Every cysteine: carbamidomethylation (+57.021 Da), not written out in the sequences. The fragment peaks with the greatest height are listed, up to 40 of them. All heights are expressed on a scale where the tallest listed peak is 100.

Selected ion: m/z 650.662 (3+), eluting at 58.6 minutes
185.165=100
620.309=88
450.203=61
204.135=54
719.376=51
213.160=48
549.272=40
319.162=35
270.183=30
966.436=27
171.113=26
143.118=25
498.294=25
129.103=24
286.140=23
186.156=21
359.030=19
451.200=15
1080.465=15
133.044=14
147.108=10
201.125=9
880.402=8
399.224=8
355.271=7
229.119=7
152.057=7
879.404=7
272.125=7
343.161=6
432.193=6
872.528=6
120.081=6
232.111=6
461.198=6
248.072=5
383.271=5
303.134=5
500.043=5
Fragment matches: 204.14 (y2) | 319.16 (y3) | 450.20 (y4) | 549.27 (y5) | 620.31 (y6) | 719.38 (y7) | 879.40 (y8) | 966.44 (y9) | 213.16 (b2) | 270.18 (b3) | 498.29 (b5) | 129.10 (y1-H2O) | 432.19 (y4-H2O) | 185.17 (a2) | 143.12 (internal IG-CO) | 171.11 (internal IG) | 201.13 (internal ID-CO) | 229.12 (internal ID) | 248.07 (internal SC) | 286.14 (internal GID) | 399.22 (internal IGID) | 133.04 (C(cam) immonium)
Candidate sequences:
  VIGIDLGTTNSCVAVMDGK: 0.99
Backbone bonds with an ion: 11 of 18
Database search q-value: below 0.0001
Precursor neutral mass: 1948.964 Da

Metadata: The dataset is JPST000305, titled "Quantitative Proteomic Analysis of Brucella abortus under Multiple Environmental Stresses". The material is from Brucella abortus. The sample: strain: 104-M; material: cells. Proteins were proteolysed with trypsin. The measurements were made on Q Exactive.